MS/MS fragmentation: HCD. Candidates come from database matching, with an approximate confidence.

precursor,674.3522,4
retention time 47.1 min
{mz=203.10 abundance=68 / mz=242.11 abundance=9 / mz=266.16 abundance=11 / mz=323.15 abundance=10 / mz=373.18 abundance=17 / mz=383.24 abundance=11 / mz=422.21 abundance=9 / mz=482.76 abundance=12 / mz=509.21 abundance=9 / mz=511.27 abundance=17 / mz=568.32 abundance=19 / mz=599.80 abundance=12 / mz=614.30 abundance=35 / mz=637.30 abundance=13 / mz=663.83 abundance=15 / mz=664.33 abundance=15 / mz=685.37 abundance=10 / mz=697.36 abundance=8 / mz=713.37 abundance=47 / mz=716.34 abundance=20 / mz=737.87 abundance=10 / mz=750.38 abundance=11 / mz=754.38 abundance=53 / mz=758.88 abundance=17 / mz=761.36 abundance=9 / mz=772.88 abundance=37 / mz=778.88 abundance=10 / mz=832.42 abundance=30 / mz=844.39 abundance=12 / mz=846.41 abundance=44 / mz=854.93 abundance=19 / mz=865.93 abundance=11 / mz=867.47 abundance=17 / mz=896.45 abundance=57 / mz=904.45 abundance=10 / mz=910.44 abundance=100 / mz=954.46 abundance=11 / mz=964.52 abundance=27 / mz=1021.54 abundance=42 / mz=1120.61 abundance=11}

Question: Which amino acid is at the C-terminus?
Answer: V = valine.

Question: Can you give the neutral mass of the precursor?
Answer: 2693.380 Da, found by subtracting 1.00728 from the m/z and multiplying the difference by 4.

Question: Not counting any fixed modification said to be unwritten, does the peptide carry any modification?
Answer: No.

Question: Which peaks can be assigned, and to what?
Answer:
383.24 y3 +HKV
568.32 y6 +GGA
697.36 y7 +E
754.38 y8 +G
867.47 y9 +L
964.52 y10 +P
482.76 y10++
1021.54 y11 +G
511.27 y11++
1120.61 y12 +V
614.30 b5
713.37 b6 +V
954.46 b9 +PGS
599.80 b11++ +PF
663.83 b12++ +Q
865.93 b16++
778.88 b14-H2O++
685.37 a6
242.11 int(PGS)
323.15 int(GQH)
373.18 int(PFQ)
422.21 int(GQHV)
664.33 b12++ iso1

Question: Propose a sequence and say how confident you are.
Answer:
1. YKGQHVPGSPFQFTVGPLGEGGAHKV [confident]

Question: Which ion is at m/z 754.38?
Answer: That peak, m/z 754.38, is y8: the last 8 residues (GEGGAHKV), charge 1+.